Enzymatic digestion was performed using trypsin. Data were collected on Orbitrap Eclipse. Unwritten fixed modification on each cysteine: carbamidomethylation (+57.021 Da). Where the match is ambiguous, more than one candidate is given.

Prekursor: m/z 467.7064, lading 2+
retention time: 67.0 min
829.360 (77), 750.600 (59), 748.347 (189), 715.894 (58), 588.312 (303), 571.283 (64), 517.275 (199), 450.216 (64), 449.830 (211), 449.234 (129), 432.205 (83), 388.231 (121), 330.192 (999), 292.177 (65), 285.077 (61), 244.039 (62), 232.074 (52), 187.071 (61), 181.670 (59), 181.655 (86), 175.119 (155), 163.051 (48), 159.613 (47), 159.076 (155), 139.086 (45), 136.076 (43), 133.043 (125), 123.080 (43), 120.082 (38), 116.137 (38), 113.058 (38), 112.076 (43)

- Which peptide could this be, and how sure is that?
  DACAEVNR
Est. probability: 0.99

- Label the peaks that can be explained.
  y(1) +R (175.119), y(3) +VN (388.231), y(4) +E (517.275), y(5) +A (588.312), y(6) +C (748.347), b(2) +DA (187.071), y(5)-NH3 (571.283), a(2) (159.076), immonium C(cam) (133.043)

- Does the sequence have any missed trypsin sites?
  Count: 0.